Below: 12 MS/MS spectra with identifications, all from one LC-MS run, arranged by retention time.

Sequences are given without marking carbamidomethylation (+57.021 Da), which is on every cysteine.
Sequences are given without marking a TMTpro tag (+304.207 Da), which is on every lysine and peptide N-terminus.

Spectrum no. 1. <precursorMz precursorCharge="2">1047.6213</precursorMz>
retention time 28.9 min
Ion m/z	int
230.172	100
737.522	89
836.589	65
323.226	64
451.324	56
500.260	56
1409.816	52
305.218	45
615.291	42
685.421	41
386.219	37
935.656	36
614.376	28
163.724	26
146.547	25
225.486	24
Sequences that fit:
1) KVVETEDAYK (very high, 99%)
Mods: only the fixed ones
Formula: C76[13C]21H159N15[15N]6O28
Precursor mass error: +4.3 ppm
Bonds covered: 6 of 9
Protein's organism: Mus musculus
Neutral mass: 2093.228 Da
Assignments: 451.324 -> y1, 614.376 -> y2, 685.421 -> y3, 737.522 -> b1, 836.589 -> b2, 935.656 -> b3, 1409.816 -> b7

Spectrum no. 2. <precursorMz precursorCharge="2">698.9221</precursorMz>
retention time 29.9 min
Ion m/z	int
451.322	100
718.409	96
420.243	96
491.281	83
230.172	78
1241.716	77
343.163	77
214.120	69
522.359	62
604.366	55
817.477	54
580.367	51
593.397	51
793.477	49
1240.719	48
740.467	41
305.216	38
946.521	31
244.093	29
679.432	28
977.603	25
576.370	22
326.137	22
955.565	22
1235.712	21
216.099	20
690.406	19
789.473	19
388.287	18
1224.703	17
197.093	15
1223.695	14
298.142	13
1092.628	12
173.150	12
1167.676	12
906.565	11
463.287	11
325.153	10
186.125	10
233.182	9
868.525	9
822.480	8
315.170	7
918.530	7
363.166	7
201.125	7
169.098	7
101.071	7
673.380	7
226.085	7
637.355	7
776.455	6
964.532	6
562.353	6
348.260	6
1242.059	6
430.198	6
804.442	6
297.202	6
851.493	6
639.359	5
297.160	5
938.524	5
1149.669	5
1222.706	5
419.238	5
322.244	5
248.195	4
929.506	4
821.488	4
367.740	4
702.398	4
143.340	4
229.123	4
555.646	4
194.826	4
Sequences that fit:
1) DAINVEK (very high, 99%)
Mods: only the fixed ones
Formula: C49[13C]14H107N11[15N]4O19
Precursor mass error: +5.6 ppm
Bonds covered: 6 of 6
Neutral mass: 1395.830 Da
Assignments: 186.125 -> internal NV-CO, 214.120 -> internal NV, 305.216 -> whole tag, 325.153 -> internal NVE-H2O, 343.163 -> internal NVE, 420.243 -> b1, 451.322 -> y1, 463.287 -> a2, 491.281 -> b2, 562.353 -> y2-H2O, 576.370 -> a3, 580.367 -> y2, 604.366 -> b3, 679.432 -> y3, 690.406 -> precursor-NH3++, 718.409 -> b4, 776.455 -> y4-NH3, 793.477 -> y4, 817.477 -> b5, 906.565 -> y5, 918.530 -> a6, 946.521 -> b6, 977.603 -> y6

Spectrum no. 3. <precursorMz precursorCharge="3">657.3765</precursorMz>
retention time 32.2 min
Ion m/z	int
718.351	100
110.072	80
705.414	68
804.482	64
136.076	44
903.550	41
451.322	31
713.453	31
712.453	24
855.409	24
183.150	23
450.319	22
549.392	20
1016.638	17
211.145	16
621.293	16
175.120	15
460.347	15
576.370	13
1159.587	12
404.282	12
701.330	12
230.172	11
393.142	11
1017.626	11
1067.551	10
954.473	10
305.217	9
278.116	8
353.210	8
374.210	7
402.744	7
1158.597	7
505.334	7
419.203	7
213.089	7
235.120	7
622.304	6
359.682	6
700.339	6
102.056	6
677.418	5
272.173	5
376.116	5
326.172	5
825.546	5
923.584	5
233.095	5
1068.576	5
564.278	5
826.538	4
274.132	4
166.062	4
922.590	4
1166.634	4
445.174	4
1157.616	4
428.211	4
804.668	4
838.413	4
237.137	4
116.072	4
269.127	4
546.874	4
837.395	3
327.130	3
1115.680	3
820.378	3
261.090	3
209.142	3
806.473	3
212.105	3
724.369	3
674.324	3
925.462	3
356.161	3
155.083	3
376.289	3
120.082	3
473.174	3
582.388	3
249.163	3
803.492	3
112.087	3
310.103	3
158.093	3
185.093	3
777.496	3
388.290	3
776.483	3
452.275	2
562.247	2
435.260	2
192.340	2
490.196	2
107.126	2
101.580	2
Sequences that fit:
1) VTAEVVLVHPGGGSTSR (very high, 99%)
Mods: only the fixed ones
Formula: C79[13C]7H145N23[15N]2O27
Precursor mass error: +8.1 ppm
Bonds covered: 12 of 16
Protein's organism: Mus musculus
Neutral mass: 1969.108 Da
Assignments: 102.056 -> Imm-E, 110.072 -> Imm-H, 112.087 -> Imm-R-NH3, 155.083 -> internal PG, 158.093 -> y1-NH3, 175.120 -> y1, 209.142 -> internal VH-CO, 212.105 -> internal PGG, 235.120 -> internal HP, 237.137 -> internal VH, 269.127 -> internal PGGG, 274.132 -> y6-NH3++, 305.217 -> whole tag, 356.161 -> internal PGGGS, 359.682 -> y8++, 376.289 -> a1, 404.282 -> b1, 419.203 -> y9-H2O++, 428.211 -> y9++, 505.334 -> b2, 564.278 -> y6, 576.370 -> b3, 621.293 -> y7, 677.418 -> a4, 700.339 -> y8-H2O, 701.330 -> y8-NH3, 705.414 -> b4, 718.351 -> y8, 776.483 -> a5, 804.482 -> b5, 837.395 -> y9-H2O, 855.409 -> y9, 903.550 -> b6, 954.473 -> y10, 1016.638 -> b7, 1067.551 -> y11, 1166.634 -> y12

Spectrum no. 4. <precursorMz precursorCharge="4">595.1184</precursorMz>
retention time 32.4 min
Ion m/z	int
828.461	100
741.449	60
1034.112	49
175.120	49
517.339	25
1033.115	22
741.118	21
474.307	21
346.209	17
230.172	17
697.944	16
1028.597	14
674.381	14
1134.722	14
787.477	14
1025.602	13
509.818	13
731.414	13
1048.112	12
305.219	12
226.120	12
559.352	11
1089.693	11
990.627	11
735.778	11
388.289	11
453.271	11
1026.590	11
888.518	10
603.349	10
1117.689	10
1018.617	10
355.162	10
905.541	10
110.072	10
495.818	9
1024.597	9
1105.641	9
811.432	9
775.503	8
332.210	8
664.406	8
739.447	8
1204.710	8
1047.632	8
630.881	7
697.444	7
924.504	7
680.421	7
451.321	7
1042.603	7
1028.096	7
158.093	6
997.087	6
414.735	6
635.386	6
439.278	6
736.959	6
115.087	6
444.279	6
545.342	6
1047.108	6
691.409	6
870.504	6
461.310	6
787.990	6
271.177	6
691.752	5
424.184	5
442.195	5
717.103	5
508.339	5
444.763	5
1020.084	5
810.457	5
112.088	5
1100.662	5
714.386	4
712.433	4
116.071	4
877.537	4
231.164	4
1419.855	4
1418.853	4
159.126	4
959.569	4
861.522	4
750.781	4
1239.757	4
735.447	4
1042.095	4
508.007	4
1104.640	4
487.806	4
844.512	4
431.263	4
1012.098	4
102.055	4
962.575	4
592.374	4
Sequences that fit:
1) RTEITIVKPQESVLR (very high, 99%)
Mods: only the fixed ones
Formula: C93[13C]14H187N25[15N]4O30
Precursor mass error: +4.0 ppm
Bonds covered: 12 of 14
Protein's organism: Mus musculus
Neutral mass: 2376.444 Da
Assignments: 102.055 -> Imm-E, 112.088 -> Imm-R-NH3, 158.093 -> y1-NH3, 175.120 -> y1, 226.120 -> internal PQ, 231.164 -> b1++, 271.177 -> y2-NH3, 305.219 -> whole tag, 346.209 -> b3++, 355.162 -> internal PQE, 414.735 -> y7++, 442.195 -> internal PQES, 444.763 -> b5-NH3++, 453.271 -> b5++, 461.310 -> b1, 474.307 -> y4, 509.818 -> b6++, 517.339 -> b8+++, 545.342 -> b2-NH3, 559.352 -> b7++, 592.374 -> b10+++, 603.349 -> y5, 630.881 -> y8++, 635.386 -> b11+++, 664.406 -> b12+++, 674.381 -> b3-NH3, 680.421 -> y9++, 691.409 -> b3, 714.386 -> y6-NH3, 731.414 -> y6, 736.959 -> y10++, 775.503 -> b8++, 787.477 -> y11++, 810.457 -> y7-H2O, 811.432 -> y7-NH3, 828.461 -> y7, 888.518 -> b5-NH3, 905.541 -> b5, 990.627 -> a6, 1018.617 -> b6, 1089.693 -> a7, 1100.662 -> b7-NH3, 1117.689 -> b7

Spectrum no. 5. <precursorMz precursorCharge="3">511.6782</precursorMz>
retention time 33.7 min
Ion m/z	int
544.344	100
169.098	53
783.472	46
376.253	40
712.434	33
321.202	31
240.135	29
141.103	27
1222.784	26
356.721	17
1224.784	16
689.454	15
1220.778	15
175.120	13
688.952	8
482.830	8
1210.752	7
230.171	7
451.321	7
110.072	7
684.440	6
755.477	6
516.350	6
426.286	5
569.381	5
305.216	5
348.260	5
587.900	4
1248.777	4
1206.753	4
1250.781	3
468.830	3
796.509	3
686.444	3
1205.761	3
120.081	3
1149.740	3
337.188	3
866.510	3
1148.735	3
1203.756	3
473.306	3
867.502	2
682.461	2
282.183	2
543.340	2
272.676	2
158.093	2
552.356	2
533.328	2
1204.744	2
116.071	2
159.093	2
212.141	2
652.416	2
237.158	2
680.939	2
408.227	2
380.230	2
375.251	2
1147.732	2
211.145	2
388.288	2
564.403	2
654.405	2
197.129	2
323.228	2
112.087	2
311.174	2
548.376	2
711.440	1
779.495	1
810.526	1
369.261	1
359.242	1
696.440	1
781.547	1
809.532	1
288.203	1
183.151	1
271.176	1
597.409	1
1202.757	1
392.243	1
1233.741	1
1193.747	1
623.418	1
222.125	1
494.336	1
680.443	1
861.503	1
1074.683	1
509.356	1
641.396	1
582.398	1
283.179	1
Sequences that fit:
1) KNLPLALR (high, 90%)
Mods: only the fixed ones
Formula: C58[13C]14H127N15[15N]4O16
Precursor mass error: +4.5 ppm
Bonds covered: 6 of 7
Protein's organism: Mus musculus
Neutral mass: 1532.013 Da
Assignments: 112.087 -> Imm-R-NH3, 158.093 -> y1-NH3, 175.120 -> y1, 271.176 -> y2-NH3, 288.203 -> y2, 305.216 -> whole tag, 359.242 -> y3, 369.261 -> b1++, 426.286 -> b2++, 482.830 -> b3++, 552.356 -> y5-NH3, 569.381 -> y5, 587.900 -> b5++, 623.418 -> b6++, 682.461 -> y6, 779.495 -> y7-NH3, 796.509 -> y7

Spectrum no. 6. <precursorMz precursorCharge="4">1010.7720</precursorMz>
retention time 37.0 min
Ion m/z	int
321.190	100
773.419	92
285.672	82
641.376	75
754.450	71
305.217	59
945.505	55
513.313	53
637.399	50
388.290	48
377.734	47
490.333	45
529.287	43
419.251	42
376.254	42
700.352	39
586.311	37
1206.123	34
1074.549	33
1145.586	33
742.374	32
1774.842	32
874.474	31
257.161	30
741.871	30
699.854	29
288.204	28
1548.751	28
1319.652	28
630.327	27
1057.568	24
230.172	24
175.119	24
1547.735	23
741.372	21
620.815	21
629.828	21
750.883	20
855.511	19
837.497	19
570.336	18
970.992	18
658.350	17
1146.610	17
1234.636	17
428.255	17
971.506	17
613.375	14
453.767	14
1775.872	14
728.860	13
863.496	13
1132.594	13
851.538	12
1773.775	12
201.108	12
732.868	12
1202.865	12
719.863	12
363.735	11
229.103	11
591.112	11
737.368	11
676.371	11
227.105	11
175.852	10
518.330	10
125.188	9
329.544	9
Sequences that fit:
1) AHGALTSDNSGTTLFGKPEPMSSAEATPTASEIR (very high, 99%)
Mods: only the fixed ones
Formula: C160[13C]14H281N43[15N]4O60S
Precursor mass error: +3.3 ppm
Bonds covered: 19 of 33
Protein's organism: Mus musculus
Neutral mass: 4039.059 Da
Assignments: 175.119 -> y1, 201.108 -> internal PM-CO, 227.105 -> internal PE, 229.103 -> internal PM, 257.161 -> b2++, 285.672 -> b3++, 288.204 -> y2, 305.217 -> whole tag, 321.190 -> b4++, 376.254 -> b1, 377.734 -> b5++, 419.251 -> b6-H2O++, 428.255 -> b6++, 490.333 -> internal GK, 513.313 -> b2, 529.287 -> b8++, 570.336 -> b3, 586.311 -> b9++, 613.375 -> a4, 620.815 -> b10-H2O++, 629.828 -> b10++, 630.327 -> b10++ isotope, 637.399 -> internal FGK, 641.376 -> b4, 658.350 -> y6-H2O, 676.371 -> y6, 699.854 -> b12-H2O++, 700.352 -> b12-NH3++, 754.450 -> b5, 773.419 -> y7, 837.497 -> b6-H2O, 855.511 -> b6, 874.474 -> y8, 945.505 -> y9, 1057.568 -> b8, 1074.549 -> y10, 1145.586 -> y11, 1319.652 -> y13, 1547.735 -> y15, 1548.751 -> y15 isotope

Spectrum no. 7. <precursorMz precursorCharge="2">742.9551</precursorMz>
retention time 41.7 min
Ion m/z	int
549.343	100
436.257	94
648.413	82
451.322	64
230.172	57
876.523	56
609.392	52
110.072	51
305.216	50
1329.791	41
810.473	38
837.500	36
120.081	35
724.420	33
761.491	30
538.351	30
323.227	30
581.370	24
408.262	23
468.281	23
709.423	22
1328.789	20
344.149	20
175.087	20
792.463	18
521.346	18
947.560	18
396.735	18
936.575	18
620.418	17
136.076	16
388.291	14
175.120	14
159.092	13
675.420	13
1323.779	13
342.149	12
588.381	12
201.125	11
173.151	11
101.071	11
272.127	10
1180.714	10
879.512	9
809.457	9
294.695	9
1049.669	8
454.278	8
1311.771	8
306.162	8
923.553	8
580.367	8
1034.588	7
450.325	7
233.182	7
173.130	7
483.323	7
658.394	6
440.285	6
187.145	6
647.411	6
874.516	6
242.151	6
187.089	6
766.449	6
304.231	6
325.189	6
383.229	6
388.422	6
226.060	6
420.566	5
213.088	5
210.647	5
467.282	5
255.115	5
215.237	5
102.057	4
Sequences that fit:
1) MLVIDASK (very high, 99%)
Mods: only the fixed ones
Formula: C54[13C]14H119N11[15N]4O18S
Precursor mass error: +1.8 ppm
Bonds covered: 7 of 7
Protein's organism: Mus musculus
Neutral mass: 1483.896 Da
Assignments: 305.216 -> whole tag, 408.262 -> a1, 436.257 -> b1, 451.322 -> y1, 521.346 -> a2, 538.351 -> y2, 549.343 -> b2, 609.392 -> y3, 620.418 -> a3, 648.413 -> b3, 724.420 -> y4, 761.491 -> b4, 837.500 -> y5, 876.523 -> b5, 936.575 -> y6, 947.560 -> b6, 1034.588 -> b7, 1049.669 -> y7

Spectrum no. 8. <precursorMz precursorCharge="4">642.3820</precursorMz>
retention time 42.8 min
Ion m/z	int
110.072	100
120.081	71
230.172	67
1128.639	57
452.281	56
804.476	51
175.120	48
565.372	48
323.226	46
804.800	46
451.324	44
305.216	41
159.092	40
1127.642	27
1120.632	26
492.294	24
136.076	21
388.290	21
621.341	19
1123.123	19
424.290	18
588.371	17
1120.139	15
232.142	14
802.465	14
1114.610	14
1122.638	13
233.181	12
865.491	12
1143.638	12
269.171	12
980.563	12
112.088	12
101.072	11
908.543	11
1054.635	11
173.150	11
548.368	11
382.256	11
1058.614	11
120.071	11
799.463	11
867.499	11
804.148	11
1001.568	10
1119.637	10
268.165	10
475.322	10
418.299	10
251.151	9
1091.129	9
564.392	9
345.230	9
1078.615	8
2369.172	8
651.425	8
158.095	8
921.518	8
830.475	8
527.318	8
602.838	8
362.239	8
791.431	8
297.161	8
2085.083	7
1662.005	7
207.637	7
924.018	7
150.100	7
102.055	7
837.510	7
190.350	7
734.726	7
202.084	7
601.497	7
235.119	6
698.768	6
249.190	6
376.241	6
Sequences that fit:
1) FIWNSEKKEFLGR (very high, 99%)
Mods: only the fixed ones
Formula: C102[13C]21H191N23[15N]6O29
Precursor mass error: +3.9 ppm
Bonds covered: 10 of 12
Protein's organism: Mus musculus
Neutral mass: 2565.499 Da
Assignments: 102.055 -> Imm-E, 112.088 -> Imm-R-NH3, 120.081 -> Imm-F, 158.095 -> y1-NH3, 159.092 -> Imm-W, 175.120 -> y1, 232.142 -> y2, 305.216 -> whole tag, 345.230 -> y3, 424.290 -> a1, 452.281 -> b1, 492.294 -> y4, 527.318 -> y6++, 565.372 -> b2, 621.341 -> y5, 865.491 -> b4, 908.543 -> y10++, 1001.568 -> y11++

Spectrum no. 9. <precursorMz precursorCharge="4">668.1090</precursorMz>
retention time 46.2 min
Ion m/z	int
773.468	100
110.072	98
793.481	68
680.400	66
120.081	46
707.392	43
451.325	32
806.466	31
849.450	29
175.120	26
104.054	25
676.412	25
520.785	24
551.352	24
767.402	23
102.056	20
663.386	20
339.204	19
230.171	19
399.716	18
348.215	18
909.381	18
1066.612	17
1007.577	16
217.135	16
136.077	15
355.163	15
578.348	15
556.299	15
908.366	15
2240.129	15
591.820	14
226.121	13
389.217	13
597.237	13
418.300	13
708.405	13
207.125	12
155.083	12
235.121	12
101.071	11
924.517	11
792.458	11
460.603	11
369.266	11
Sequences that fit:
1) SSVEVLFHSQDEPHPLQFLR (high, 90%)
Mods: only the fixed ones
Formula: C115[13C]7H186N30[15N]2O35
Precursor mass error: +5.1 ppm
Bonds covered: 9 of 19
Protein's organism: Mus musculus
Neutral mass: 2668.407 Da
Assignments: 101.071 -> Imm-Q, 102.056 -> Imm-E, 110.072 -> Imm-H, 120.081 -> Imm-F, 175.120 -> y1, 339.204 -> internal PLQ, 389.217 -> internal LQF, 578.348 -> b3, 676.412 -> y5, 707.392 -> b4, 767.402 -> b11++, 773.468 -> y6, 806.466 -> b5, 1007.577 -> y8, 1066.612 -> b7

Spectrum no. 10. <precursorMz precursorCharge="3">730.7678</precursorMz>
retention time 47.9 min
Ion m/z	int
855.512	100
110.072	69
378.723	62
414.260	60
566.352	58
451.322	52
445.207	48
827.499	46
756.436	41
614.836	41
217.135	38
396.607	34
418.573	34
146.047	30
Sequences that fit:
1) LHGSGVPFEAVILDK (high, 90%)
Mods: only the fixed ones
Formula: C89[13C]14H166N20[15N]4O27
Precursor mass error: +5.0 ppm
Bonds covered: 5 of 14
Protein's organism: Mus musculus
Neutral mass: 2189.282 Da
Assignments: 110.072 -> Imm-H, 378.723 -> b5++, 451.322 -> y1, 566.352 -> y2, 614.836 -> b9++, 756.436 -> b5, 855.512 -> b6

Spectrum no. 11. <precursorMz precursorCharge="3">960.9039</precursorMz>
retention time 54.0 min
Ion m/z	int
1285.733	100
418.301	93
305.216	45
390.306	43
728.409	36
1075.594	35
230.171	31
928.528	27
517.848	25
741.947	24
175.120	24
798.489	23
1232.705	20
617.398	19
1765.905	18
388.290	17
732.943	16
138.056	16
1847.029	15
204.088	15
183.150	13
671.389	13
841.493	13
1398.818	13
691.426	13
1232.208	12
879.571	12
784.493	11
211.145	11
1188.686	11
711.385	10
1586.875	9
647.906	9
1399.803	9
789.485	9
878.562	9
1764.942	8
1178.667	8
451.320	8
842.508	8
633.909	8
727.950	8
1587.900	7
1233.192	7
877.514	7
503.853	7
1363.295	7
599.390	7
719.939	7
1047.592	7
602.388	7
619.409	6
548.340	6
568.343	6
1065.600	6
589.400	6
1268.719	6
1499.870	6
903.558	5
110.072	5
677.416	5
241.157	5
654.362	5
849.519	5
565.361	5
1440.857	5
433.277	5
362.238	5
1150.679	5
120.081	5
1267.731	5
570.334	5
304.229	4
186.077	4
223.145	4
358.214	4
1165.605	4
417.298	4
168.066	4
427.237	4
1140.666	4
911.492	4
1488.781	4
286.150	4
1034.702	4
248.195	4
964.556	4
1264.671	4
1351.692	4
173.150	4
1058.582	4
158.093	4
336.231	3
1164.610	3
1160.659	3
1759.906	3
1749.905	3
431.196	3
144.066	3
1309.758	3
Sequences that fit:
1) LPSKPYSTLPIFSLGPSALQR (very high, 99%)
Mods: only the fixed ones
Formula: C122[13C]14H220N28[15N]4O35
Precursor mass error: +4.5 ppm
Bonds covered: 14 of 20
Protein's organism: Mus musculus
Neutral mass: 2879.690 Da
Assignments: 120.081 -> Imm-F, 158.093 -> y1-NH3, 175.120 -> y1, 183.150 -> internal LP-CO, 211.145 -> internal LP, 286.150 -> y2-NH3, 305.216 -> whole tag, 358.214 -> internal PIF, 390.306 -> a1, 418.301 -> b1, 517.848 -> b4++, 599.390 -> internal PSK-H2O, 602.388 -> b3, 617.398 -> internal PSK, 647.906 -> b6++, 654.362 -> y6-NH3, 671.389 -> y6, 691.426 -> b7++, 711.385 -> y7-NH3, 728.409 -> y7, 732.943 -> b8-H2O++, 741.947 -> b8++, 789.485 -> b9-H2O++, 798.489 -> b9++, 841.493 -> y8, 877.514 -> internal PSKPY, 903.558 -> b11++, 911.492 -> y9-NH3, 928.528 -> y9, 1034.702 -> b4, 1058.582 -> y10-NH3, 1075.594 -> y10, 1188.686 -> y11, 1232.208 -> y20++, 1232.705 -> y20++ isotope, 1267.731 -> y12-H2O, 1268.719 -> y12-NH3, 1285.733 -> y12, 1398.818 -> y13, 1440.857 -> precursor++, 1499.870 -> y14, 1847.029 -> y17

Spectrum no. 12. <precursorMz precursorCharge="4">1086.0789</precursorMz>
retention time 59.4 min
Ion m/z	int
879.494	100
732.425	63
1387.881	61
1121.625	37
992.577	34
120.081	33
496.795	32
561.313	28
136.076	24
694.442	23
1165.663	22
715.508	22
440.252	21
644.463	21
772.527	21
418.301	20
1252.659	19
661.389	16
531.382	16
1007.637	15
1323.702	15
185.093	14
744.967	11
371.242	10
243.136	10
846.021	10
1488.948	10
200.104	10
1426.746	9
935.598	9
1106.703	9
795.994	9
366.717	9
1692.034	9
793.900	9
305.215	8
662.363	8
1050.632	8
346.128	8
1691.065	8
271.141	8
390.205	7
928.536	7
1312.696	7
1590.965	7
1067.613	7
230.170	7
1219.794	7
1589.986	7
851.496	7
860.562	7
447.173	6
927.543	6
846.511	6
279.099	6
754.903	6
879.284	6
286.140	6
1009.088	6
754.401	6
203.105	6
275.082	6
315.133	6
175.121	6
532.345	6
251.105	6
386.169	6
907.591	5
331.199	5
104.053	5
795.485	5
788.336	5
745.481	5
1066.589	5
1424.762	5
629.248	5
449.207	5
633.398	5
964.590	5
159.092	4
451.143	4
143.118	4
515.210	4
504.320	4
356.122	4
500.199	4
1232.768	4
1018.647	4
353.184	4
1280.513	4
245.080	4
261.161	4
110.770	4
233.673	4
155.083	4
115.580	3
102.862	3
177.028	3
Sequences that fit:
1) INEAFIEMATTEDAQAAVDYYTTTPALVFGKPVR (very high, 99%)
Mods: only the fixed ones
Formula: C184[13C]14H308N42[15N]4O60S
Precursor mass error: +7.6 ppm
Bonds covered: 23 of 33
Neutral mass: 4340.286 Da
Assignments: 104.053 -> Imm-M, 120.081 -> Imm-F, 136.076 -> Imm-Y, 175.121 -> y1, 185.093 -> internal TT-H2O, 200.104 -> internal AQ, 203.105 -> internal TT, 243.136 -> internal IE, 245.080 -> internal ED, 251.105 -> internal DY-CO, 261.161 -> internal FI, 271.141 -> internal AQA, 279.099 -> internal DY, 286.140 -> internal AVD, 305.215 -> whole tag, 315.133 -> internal NEA, 346.128 -> internal TED, 371.242 -> y3, 386.169 -> internal DAQA, 390.205 -> internal FIE, 418.301 -> b1, 447.173 -> internal TTED, 449.207 -> internal AVDY, 504.320 -> y6++, 532.345 -> b2, 633.398 -> a3, 661.389 -> b3, 694.442 -> y10++, 732.425 -> b4, 744.967 -> y11++, 795.485 -> y12++, 846.021 -> y13++, 851.496 -> a5, 860.562 -> y5, 879.494 -> b5, 927.543 -> y14++, 992.577 -> b6, 1007.637 -> y6, 1009.088 -> y15++, 1066.589 -> y16++, 1106.703 -> y7, 1121.625 -> b7, 1219.794 -> y8, 1252.659 -> b8, 1323.702 -> b9, 1387.881 -> y10, 1424.762 -> b10, 1488.948 -> y11, 1589.986 -> y12

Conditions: The sample is from Mus musculus. The sample: material: medial prefrontal cortex. The sample was digested using trypsin. The instrument in this experiment was Orbitrap Fusion Lumos.